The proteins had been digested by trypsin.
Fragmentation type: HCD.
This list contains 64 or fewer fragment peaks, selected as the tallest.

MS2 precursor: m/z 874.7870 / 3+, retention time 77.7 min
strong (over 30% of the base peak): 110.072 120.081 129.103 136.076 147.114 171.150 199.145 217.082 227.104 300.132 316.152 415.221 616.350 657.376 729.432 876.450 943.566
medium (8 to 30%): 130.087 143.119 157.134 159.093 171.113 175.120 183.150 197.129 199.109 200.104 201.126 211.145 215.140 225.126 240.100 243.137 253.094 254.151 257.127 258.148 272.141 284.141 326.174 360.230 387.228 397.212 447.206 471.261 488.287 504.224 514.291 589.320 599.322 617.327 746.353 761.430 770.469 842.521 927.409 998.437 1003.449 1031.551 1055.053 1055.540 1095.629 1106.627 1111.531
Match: VVSEVPW[+15.9949]FGIEQEYTLLQQNVK, 60%; alternatively VVSEVP[+15.9949]WFGIEQEYTLLQQNVK, 10%
Positional isomers that this scan does not fully resolve.
Peak identities (top candidate):
120.081 imm. F
136.076 imm. Y
415.221 b4
129.103 y1-H2O
171.150 a2
147.114 y1
729.432 y6
199.145 b2
316.152 int(VSE)
943.566 y8
217.082 int(SE)
616.350 y5
130.087 y1-NH3
397.212 b4-H2O
215.140 int(TL)
257.127 int(QQ)
1106.627 y9
842.521 y7
159.093 imm. W
599.322 y5-NH3
488.287 y4
326.174 int(EVP)
514.291 b5
746.353 int(PW[+15.9949]FGIE)
143.119 int(GI-CO)
447.206 int(PW[+15.9949]F)
360.230 y3
471.261 y4-NH3
171.113 int(GI)
197.129 int(VP)
225.126 int(IE-H2O)
1055.053 y17++
243.137 int(IE)
387.228 a4